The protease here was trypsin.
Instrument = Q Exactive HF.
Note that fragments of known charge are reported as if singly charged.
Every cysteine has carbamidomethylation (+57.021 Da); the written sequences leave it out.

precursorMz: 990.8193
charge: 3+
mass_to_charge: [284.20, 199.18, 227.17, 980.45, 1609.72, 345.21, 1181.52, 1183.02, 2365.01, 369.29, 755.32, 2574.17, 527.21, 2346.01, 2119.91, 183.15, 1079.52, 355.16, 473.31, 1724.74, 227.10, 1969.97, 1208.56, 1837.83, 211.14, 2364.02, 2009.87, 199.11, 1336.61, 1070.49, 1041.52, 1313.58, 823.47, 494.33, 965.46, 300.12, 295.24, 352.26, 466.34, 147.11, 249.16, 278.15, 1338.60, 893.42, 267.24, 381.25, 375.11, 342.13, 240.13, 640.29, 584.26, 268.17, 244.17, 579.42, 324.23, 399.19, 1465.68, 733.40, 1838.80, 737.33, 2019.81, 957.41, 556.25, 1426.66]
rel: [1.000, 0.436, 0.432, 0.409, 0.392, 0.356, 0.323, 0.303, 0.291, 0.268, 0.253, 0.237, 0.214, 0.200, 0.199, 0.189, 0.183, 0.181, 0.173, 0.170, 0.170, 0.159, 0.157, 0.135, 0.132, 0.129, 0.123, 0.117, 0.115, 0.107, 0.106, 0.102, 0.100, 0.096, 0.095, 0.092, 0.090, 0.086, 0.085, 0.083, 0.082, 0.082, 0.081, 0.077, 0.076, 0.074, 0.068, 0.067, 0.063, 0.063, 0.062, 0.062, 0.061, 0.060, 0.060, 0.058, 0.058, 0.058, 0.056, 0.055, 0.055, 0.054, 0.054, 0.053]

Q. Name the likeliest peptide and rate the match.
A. LLGLPLPEQGDLDGSQEEVSCMEKPTK
Estimated confidence: firm, 99%
Close rivals: none

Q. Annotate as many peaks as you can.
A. 147.11 (y1), 345.21 (y3), 473.31 (y4), 733.40 (y6), 893.42 (y7), 980.45 (y8), 1079.52 (y9), 1208.56 (y10), 1609.72 (y14), 1724.74 (y15), 1837.83 (y16), 2009.87 (y18), 2364.02 (y21), 2574.17 (y23), 227.17 (b2), 284.20 (b3), 494.33 (b5), 2119.91 (y19-H2O), 2346.01 (y21-H2O), 199.18 (a2), 466.34 (a5), 183.15 (internal LP-CO), 199.11 (internal PT), 211.14 (internal LP), 227.10 (internal PE), 268.17 (internal GLP), 324.23 (internal LPL), 355.16 (internal PEQ), 381.25 (internal LGLP), 527.21 (internal PEQGD), 640.29 (internal PEQGDL), 2365.01 (y21 iso1)

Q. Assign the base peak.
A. The m/z 284.20 peak is b3, meaning the first 3 residues (LLG), charge 1+.

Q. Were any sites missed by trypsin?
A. No, none.

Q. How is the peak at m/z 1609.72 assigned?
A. Identity of m/z 1609.72: y14 - the last 14 residues (GSQEEVSCMEKPTK), charge 1+.

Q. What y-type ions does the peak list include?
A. y1, y3, y4, y6, y7, y8, y9, y10, y14, y15, y16, y18, y21 and y23.